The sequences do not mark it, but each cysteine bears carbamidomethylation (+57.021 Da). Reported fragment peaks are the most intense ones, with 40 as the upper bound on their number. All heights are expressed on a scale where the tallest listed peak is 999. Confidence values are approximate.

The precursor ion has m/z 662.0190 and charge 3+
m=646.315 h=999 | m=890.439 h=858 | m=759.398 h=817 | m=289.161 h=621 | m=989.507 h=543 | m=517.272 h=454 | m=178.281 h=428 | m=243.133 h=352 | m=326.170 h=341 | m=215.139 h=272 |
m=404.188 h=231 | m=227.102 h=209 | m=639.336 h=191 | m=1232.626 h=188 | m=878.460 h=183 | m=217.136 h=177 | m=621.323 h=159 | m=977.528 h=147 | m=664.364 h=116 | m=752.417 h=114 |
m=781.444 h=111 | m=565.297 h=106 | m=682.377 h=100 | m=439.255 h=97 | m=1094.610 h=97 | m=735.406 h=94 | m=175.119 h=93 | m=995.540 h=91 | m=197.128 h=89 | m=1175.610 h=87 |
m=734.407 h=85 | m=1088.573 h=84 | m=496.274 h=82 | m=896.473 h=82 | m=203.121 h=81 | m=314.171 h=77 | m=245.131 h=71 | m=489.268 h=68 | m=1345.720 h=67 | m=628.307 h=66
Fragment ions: y1 (175.12), y2 (289.16), y3 (404.19), y4 (517.27), y5 (646.32), y6 (759.40), y7 (890.44), y8 (989.51), y9 (1088.57), y10 (1175.61), y11 (1232.63), y12 (1345.72), b2 (243.13), b3 (314.17), b6 (639.34), b7 (752.42), b9 (896.47), b10 (995.54), b11 (1094.61), y5-H2O (628.31), b6-H2O (621.32), b7-H2O (734.41), b9-H2O (878.46), b10-H2O (977.53), a2 (215.14), internal ML-CO (217.14), internal PE (227.10), internal ML (245.13), internal PEV (326.17), internal PEVI (439.26), internal PEVIG (496.27)
Peptide matches:
1. ELAPEVIGSVVMLEIDNR [secure, 99%]
PTMs: none | Chemical formula: C86H146N22O29S | Precursor mass error: +0.2 ppm | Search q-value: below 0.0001 | Precursor neutral mass: 1983.035 Da | Order not shown by the fragments: E1-L2, P4-V6

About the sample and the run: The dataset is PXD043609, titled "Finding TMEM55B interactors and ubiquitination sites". The biological source of the sample is Homo sapiens. Recorded for this sample: strain: U2OS; material: cells; genotype: overexpression of TMEM55B-GFP; extract: GFP immunoprecipitation, gel bands. Enzyme used for proteolysis: trypsin. Acquisition details: instrument Orbitrap Fusion Lumos, fragmentation HCD.